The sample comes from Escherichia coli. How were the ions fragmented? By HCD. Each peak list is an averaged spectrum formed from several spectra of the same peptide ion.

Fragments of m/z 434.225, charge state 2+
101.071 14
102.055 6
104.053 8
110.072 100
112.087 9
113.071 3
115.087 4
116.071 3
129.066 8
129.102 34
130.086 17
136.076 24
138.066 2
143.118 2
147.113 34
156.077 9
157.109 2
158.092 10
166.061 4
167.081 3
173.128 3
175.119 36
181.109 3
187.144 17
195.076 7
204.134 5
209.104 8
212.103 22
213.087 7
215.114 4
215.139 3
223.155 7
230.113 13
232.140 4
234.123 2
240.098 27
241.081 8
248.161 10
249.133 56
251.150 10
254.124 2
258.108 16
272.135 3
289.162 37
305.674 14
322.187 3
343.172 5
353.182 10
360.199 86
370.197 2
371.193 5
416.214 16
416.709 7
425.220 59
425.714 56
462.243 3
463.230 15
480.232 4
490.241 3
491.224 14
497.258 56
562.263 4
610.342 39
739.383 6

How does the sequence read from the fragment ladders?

From precursor m/z 434.225 and charge 2+, the neutral mass comes to 866.435 Da.

From the C-terminus, the y series, with water plus one proton (19.018) as its origin:
y1 175.119: +156.101 = R
y2 232.140: +57.021 = G
y3 289.162: +57.022 = G
y4 360.199: +71.037 = A
y5 497.258: +137.059 = H
y6 610.342: +113.084 = L/I
y7 739.383: +129.041 = E
Beyond the last y ion, up to the whole peptide (MH+): 128.06 = Q

b ions in order from the N-terminus, measured from a proton (1.007):
b2 258.108: +257.101 = maybe A + W, or E + Q; order not shown
b3 371.193: +113.085 = L/I

The peptide in the match is QELHAGGR, at 866.436 Da by calculation. Note that the steps do not separate L from I.

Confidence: confident, 99%
Fragment matches: a1 at 101.071, immonium E at 102.055, immonium H at 110.072, immonium R-NH3 at 112.087, int AG at 129.066, y1-H2O at 157.109, y1-NH3 at 158.092, y1 at 175.119, int HA-CO at 181.109, int HA at 209.104, y2-NH3 at 215.114, int LH-CO at 223.155, a2 at 230.113, y2 at 232.140, b2-H2O at 240.098, b2-NH3 at 241.081, y5²⁺ at 249.133, int LH at 251.150, b2 at 258.108, y3-NH3 at 272.135, y3 at 289.162, y6²⁺ at 305.674, int LHA at 322.187, y4-NH3 at 343.172, b3-H2O at 353.182, y4 at 360.199, y7²⁺ at 370.197, b3 at 371.193, precursor-H2O²⁺ at 425.220, precursor-NH3²⁺ at 425.714, y5-NH3 at 480.232, b4-H2O at 490.241, b4-NH3 at 491.224, y5 at 497.258, b5-NH3 at 562.263, y6 at 610.342, y7 at 739.383